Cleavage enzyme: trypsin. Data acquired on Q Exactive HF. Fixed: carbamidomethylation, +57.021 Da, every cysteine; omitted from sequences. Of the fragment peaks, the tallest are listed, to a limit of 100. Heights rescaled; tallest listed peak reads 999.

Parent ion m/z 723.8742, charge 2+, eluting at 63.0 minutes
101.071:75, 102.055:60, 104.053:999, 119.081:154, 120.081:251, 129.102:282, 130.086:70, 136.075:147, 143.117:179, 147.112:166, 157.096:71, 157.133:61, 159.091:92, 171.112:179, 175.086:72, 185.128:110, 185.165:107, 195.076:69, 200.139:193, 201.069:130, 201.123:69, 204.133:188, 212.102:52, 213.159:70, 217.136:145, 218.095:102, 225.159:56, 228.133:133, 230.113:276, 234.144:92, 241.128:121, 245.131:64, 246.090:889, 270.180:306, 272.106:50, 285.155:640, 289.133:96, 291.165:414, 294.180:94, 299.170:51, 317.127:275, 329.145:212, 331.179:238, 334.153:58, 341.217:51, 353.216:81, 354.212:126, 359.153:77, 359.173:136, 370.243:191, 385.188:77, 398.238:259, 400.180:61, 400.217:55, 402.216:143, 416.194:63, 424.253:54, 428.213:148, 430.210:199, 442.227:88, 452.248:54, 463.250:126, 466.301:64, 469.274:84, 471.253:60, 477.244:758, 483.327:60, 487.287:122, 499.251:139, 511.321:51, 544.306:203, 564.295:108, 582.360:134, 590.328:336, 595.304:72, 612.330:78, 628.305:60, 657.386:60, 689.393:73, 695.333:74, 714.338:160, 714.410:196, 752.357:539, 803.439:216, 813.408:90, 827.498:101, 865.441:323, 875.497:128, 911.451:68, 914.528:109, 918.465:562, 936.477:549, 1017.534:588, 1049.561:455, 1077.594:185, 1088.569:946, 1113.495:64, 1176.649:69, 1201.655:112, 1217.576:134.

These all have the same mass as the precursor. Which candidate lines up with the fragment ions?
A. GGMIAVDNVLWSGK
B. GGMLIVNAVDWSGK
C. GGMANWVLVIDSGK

A (GGMIAVDNVLWSGK).

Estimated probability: 99%
Marked peaks: 104.053 = immonium M | 1088.569 = y10 | 246.090 = b3 | 477.244 = y4 | 1017.534 = y9 | 918.465 = y8 | 291.165 = y3 | 590.328 = y5 | 129.102 = y1-H2O | 331.179 = a4 | 803.439 = y7 | 329.145 = int. VDN | 430.210 = b5 | 204.133 = y2 | 147.112 = y1 | 428.213 = int. VDNV | 402.216 = a5 | 359.173 = b4 | 1201.655 = y11 | 218.095 = a3 | 159.091 = immonium W | 442.227 = int. DNVL | 689.393 = y6 | 130.086 = y1-NH3 | 400.180 = int. AVDN